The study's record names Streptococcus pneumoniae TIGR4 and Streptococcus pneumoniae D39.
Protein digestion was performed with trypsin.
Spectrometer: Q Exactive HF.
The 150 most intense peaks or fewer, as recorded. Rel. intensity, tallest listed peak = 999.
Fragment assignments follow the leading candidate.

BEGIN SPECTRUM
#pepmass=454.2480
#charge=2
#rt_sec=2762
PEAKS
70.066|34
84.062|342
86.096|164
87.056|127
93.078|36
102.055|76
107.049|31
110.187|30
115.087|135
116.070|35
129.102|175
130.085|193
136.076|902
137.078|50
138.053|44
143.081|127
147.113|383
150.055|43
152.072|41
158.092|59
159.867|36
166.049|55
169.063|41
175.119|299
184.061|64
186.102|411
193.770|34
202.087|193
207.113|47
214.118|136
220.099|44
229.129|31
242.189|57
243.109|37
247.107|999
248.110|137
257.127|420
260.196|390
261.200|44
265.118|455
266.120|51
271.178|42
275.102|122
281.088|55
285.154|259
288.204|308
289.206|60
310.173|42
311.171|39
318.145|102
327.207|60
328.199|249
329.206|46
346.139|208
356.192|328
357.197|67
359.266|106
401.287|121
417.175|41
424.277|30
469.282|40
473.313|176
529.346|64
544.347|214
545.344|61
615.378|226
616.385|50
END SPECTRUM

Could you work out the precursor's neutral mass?
It comes to 906.481 Da, via (m/z − 1.00728) × 2.

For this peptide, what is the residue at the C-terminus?
K, that is, lysine.

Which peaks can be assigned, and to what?
y1 +K: 147.113
y2 +I: 260.196
y3 +V: 359.266
y4 +N: 473.313
y5 +A: 544.347
y6 +A: 615.378
y1-H2O: 129.102
y1-NH3: 130.085
y2-H2O: 242.189
b2-H2O: 275.102
b3-H2O: 346.139
b4-H2O: 417.175
a1: 102.055
a2: 265.118
int. ANV: 285.154
int. AANV: 356.192
immonium L/I: 86.096
immonium N: 87.056
immonium Y: 136.076
immonium Y isotope: 137.078
y2 isotope: 261.200
a2 isotope: 266.120
int. AANV isotope: 357.197
y6 isotope: 616.385

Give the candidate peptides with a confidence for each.
EYAANVIK
Confidence in the match: 0.99